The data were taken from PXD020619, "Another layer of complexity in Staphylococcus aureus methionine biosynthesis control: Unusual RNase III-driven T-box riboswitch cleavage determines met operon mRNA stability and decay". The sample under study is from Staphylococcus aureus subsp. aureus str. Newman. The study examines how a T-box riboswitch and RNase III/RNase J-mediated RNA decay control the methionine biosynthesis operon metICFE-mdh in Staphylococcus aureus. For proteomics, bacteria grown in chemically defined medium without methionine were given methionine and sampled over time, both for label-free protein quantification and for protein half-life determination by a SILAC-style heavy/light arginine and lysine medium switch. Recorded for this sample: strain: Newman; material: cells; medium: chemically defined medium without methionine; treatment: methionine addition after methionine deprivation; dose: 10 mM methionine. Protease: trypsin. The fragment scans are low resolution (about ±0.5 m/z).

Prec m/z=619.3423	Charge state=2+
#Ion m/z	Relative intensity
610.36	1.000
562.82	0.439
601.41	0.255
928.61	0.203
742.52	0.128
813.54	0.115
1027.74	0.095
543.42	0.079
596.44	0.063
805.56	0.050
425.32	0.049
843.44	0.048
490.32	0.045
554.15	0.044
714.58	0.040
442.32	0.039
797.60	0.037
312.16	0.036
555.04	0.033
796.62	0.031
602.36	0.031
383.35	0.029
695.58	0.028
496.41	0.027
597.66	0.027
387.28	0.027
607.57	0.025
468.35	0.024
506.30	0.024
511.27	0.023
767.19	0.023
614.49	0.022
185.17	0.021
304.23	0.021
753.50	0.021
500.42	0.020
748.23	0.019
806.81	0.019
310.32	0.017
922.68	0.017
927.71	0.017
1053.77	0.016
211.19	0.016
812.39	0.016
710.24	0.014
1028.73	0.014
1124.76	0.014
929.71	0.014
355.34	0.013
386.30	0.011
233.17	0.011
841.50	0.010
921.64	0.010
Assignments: y1+ +R(+10) at 185.17; y3+ +AV at 355.34; y4+ +S at 442.32; y5+ +T at 543.42; y6+ +A at 614.49; y7+ +Q at 742.52; y8+ +A at 813.54; y9+ +D at 928.61; y10+ +V at 1027.74; y11++ +P at 562.82; b3+ +LPV at 310.32; b5+ +DA at 496.41; b7+ +QA at 695.58; b6-NH3+ at 607.57; a5+ at 468.35; precursor-H2O++ at 610.36; y9+ isotope at 929.71; y10+ isotope at 1028.73
Leading candidate: LPVDAQATSAVR(+10), 99%
Monoisotopic mass: 1236.6702 Da
Error: -0.1 ppm
Intensity explained: 66%
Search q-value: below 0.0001
Taxon: Staphylococcus aureus
Precursor neutral mass: 1236.670 Da